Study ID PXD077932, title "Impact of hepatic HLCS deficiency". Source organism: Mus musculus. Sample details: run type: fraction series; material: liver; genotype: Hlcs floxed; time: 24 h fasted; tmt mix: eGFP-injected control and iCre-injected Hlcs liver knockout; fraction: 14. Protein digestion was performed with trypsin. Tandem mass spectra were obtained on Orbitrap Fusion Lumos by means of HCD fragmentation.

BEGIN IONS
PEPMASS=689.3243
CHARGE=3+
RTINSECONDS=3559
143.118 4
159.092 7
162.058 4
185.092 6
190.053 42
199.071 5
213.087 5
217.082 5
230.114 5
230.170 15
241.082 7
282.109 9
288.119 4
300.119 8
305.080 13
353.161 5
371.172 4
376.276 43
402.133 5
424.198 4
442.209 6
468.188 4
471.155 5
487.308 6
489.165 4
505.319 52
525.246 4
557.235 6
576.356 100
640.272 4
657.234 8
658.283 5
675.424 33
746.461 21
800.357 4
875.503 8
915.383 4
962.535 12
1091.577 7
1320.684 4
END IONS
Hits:
#1 (ac)-M(ox)DPSWATQESEAVAEK(tmt) [99%]
Modified residues: acetylation on the N-terminus, oxidation on M1 and a TMT 6/10/11-plex tag on K16
Chemical formula: C85[13C]4H137N20[15N]O33S
Calculated mass: 2064.9513 Da
Protein: StAR-related lipid transfer protein 5 (Stard5, Q9EPQ7)
Position in protein: 1-16
Observed mass: 2064.951 Da
Fragment assignments: 159.092: imm. W | 162.058: a1 | 185.092: PS internal | 190.053: b1 | 199.071: ES-H2O internal | 213.087: DP internal | 217.082: ES internal | 230.114: TQ internal | 230.170: whole tag | 241.082: b2-CH4SO | 282.109: DPS-H2O internal | 288.119: SEA internal | 300.119: DPS internal | 305.080: b2 | 353.161: PSW-H2O internal | 371.172: PSW internal | 376.276: y1 | 402.133: b3 | 442.209: PSWA internal | 471.155: b4-H2O | 487.308: y2-H2O | 489.165: b4 | 505.319: y2 | 576.356: y3 | 657.234: b5-H2O | 675.424: y4 | 746.461: y5 | 875.503: y6 | 962.535: y7 | 1091.577: y8 | 1320.684: y10